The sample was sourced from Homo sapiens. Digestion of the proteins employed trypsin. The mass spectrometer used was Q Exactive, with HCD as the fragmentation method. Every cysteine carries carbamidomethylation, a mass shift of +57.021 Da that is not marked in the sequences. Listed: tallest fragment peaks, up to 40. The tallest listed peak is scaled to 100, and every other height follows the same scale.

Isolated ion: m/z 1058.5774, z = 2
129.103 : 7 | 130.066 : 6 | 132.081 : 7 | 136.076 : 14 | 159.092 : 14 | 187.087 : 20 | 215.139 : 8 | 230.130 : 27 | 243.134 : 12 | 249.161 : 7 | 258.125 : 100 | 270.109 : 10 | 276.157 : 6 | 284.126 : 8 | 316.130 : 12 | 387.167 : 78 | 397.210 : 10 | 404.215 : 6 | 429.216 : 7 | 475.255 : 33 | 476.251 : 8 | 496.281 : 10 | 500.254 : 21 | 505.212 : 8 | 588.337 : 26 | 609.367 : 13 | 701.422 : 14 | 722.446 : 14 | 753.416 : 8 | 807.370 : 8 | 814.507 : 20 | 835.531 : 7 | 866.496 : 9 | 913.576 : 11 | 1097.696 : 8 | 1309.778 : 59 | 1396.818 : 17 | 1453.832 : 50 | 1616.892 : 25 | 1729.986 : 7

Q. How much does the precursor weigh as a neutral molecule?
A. 2115.140 Da, obtained as 2 × (m/z − 1.00728).

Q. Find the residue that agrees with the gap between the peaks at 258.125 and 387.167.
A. Here the gap is 129.042, a match for glutamate (E) with its residue mass of 129.043.

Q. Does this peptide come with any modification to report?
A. Yes, as follows: deamidation on N9.

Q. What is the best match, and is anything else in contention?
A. AWELYGSPN[+0.9840]ALVLLIAQEK
Match probability: 0.98
Also possible: none close

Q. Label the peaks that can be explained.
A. {"276.157": "y2 +EK", "404.215": "y3 +Q", "475.255": "y4 +A", "588.337": "y5 +I", "701.422": "y6 +L", "814.507": "y7 +L", "913.576": "y8 +V", "1097.696": "y10 +AL", "1309.778": "y12 +PN[+0.9840]", "1396.818": "y13 +S", "1453.832": "y14 +G", "1616.892": "y15 +Y", "1729.986": "y16 +L", "258.125": "b2 +AW", "387.167": "b3 +E", "500.254": "b4 +L", "807.370": "b7 +YGS", "129.103": "y1-H2O", "230.130": "a2", "215.139": "internal EL-CO", "243.134": "internal EL", "284.126": "internal PN[+0.9840]A", "316.130": "internal WE", "397.210": "internal PN[+0.9840]AL", "429.216": "internal WEL", "496.281": "internal PN[+0.9840]ALV", "609.367": "internal PN[+0.9840]ALVL", "136.076": "Y immonium", "159.092": "W immonium"}

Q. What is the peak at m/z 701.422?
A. Peak at m/z 701.422, assigned y6: the last 6 residues (LIAQEK), charge 1+.